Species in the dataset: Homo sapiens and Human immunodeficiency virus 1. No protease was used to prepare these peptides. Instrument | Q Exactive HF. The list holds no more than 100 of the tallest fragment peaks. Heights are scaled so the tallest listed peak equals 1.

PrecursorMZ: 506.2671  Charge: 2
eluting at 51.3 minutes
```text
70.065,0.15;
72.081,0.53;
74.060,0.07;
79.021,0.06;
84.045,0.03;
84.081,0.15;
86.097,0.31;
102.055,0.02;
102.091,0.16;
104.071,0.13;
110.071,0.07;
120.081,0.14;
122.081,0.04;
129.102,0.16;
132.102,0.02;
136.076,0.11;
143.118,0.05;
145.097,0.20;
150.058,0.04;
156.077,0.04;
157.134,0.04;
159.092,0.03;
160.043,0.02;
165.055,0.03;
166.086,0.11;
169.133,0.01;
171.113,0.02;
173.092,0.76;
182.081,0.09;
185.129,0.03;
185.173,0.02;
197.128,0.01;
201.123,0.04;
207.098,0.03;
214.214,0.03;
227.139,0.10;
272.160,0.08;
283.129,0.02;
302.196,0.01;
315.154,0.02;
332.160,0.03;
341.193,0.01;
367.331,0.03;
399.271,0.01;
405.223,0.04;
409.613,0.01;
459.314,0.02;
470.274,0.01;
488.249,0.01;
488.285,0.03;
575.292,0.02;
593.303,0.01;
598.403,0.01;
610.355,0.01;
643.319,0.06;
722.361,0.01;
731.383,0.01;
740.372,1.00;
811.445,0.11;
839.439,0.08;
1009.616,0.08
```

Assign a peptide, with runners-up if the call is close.
1) TAVPSRSFF | very high

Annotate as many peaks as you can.
740.372 [y6], 173.092 [b2], 72.081 [immonium V], 145.097 [a2], 70.065 [immonium P], 120.081 [immonium F], 166.086 [y1], 272.160 [b3], 839.439 [y7], 74.060 [a1], 643.319 [y5], 143.118 [internal AV-28], 171.113 [internal AV], 575.292 [internal PSRSF], 169.133 [internal VP-28], 197.128 [internal VP], 341.193 [internal PSR], 722.361 [y6-18]

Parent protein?
Mannosyl-oligosaccharide glucosidase (MOGS, Q13724, Homo sapiens), residues 436 to 444.

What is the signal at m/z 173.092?
Peak m/z 173.092 -> b2: the first 2 residues (TA), charge 1+.

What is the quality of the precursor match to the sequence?
Compared with the calculated m/z (506.2665), the error amounts to +1.1 ppm.